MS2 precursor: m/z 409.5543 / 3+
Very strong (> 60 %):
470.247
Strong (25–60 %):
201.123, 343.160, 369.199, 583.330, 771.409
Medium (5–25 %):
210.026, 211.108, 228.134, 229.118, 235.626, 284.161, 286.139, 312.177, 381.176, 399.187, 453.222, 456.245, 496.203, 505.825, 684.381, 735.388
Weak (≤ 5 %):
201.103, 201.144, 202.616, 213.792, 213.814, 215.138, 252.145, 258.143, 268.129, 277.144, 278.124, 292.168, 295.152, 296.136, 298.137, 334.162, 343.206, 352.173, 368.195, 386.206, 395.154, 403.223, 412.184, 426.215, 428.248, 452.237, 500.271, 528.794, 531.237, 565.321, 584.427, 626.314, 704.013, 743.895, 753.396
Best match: GK(+42.01)DISTITGHR (confidence 98%)
Molecular formula: C51H87N17O18
Calculated mass: 1225.6415 Da
Precursor mass error: -0.3 ppm
Backbone bonds with an ion: 8 of 10
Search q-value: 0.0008
From protein: Remodeling and spacing factor 1 (RSF1, Q96T23)
Protein's organism: Homo sapiens
Measured neutral mass: 1225.641 Da
Marked peaks: y_4 (470.247), internal IS (201.123), y_7 (771.409), b_3 (343.160), y_3 (369.199), y_5 (583.330), b_2 (228.134), y_6 (684.381), internal DI (229.118), internal K(+42.01)D (286.139), y_4++ (235.626), b_2-NH3 (211.108), y_4-NH3 (453.222), y_2 (312.177), b_4 (456.245), a_4 (428.248), y_4-H2O (452.237), internal K(+42.01)D-CO (258.143), internal TGH (296.136), y_3-NH3 (352.173), y_2-NH3 (295.152), y_7-H2O (753.396), y_7++ (386.206), y_5++ (292.168), internal TI (215.138), internal TGH-H2O (278.124), b_6-H2O (626.314), y_5-H2O (565.321)

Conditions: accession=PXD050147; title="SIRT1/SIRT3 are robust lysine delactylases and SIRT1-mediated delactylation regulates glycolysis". The sample was prepared from Homo sapiens. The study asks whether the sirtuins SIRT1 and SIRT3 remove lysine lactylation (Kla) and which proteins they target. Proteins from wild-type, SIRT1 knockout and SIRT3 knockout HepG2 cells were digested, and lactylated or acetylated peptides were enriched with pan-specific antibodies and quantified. Recorded for this sample: strain: HepG2; material: cells; health: hepatoblastoma; genotype: wild type; extract: lysine acetylation peptide enrichment (pan anti-Kac). The peptides result from digestion with trypsin. Spectra from Q Exactive HF, fragmentation method HCD.